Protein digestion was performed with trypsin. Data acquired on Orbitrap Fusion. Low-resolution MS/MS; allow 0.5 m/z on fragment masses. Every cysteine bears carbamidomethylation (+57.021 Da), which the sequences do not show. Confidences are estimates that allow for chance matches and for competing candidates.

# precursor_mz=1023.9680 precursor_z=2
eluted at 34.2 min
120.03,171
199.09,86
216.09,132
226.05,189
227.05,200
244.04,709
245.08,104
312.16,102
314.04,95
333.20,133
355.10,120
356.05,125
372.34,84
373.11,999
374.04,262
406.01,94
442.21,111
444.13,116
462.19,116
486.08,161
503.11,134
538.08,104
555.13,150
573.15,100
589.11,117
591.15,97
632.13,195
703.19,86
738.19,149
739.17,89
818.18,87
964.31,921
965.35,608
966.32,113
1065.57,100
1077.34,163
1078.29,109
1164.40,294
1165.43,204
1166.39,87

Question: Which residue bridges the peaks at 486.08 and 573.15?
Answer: A gap of 87.07 fits serine (S), residue mass 87.03.

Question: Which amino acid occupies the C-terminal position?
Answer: Lysine, K.

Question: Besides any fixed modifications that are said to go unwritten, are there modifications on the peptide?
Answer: No modification to report.

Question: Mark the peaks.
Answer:
  333.20 y2
  462.19 y3
  591.15 y4
  738.19 y5
  964.31 y7
  1077.34 y8
  1164.40 y9
  244.04 b2
  373.11 b3
  486.08 b4
  573.15 b5
  444.13 y3-H2O
  226.05 b2-H2O
  227.05 b2-NH3
  355.10 b3-H2O
  356.05 b3-NH3
  555.13 b5-H2O
  703.19 b6-NH3
  216.09 a2
  120.03 F immonium
  374.04 b3 isotope
  739.17 y5 isotope
  965.35 y7 isotope
  1078.29 y8 isotope
  1165.43 y9 isotope

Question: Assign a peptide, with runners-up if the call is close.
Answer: NEELSFYSLPEFEEWK
Confidence: firm, 99%

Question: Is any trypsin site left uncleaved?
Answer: No missed cleavages.

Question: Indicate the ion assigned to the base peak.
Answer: The annotation at m/z 373.11 is b3, which stands for the first 3 residues (NEE), charge 1+.